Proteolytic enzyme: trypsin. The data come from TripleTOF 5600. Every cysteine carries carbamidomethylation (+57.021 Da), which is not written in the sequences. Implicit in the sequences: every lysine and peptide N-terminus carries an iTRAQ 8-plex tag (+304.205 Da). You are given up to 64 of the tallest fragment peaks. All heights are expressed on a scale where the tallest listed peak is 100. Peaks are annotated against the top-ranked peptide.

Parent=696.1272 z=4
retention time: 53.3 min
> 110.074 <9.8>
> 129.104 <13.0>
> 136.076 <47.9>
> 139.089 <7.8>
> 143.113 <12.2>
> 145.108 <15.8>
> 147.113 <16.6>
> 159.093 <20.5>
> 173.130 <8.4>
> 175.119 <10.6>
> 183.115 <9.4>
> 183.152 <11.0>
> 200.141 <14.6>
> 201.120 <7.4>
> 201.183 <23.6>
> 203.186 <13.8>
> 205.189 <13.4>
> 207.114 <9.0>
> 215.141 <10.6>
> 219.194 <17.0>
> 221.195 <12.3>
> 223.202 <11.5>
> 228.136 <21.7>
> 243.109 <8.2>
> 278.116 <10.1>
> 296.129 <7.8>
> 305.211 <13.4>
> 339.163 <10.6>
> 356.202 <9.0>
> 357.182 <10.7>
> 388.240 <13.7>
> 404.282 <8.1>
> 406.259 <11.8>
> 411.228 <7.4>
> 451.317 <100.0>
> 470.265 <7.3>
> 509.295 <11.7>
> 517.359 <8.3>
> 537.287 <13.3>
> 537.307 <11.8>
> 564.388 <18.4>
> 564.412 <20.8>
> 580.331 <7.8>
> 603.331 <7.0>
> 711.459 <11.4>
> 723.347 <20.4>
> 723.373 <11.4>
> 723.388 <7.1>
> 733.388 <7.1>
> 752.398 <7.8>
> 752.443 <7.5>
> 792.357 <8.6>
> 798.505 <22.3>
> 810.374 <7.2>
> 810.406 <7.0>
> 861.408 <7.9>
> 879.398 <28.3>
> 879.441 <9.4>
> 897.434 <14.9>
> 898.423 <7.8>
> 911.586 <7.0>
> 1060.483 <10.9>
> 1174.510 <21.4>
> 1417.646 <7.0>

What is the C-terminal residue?
Lysine [K].

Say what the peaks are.
451.317: y1, 564.412: y2, 711.459: y3, 798.505: y4, 911.586: y5, 406.259: b1, 537.307: b2, 723.373: b4, 810.406: b5, 897.434: b6, 1060.483: b7, 470.265: LEVQ internal, 136.076: Y immonium, 305.211: tag ion

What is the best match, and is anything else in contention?
1. TMADSSYNLEVQNILSFLK, probability 99%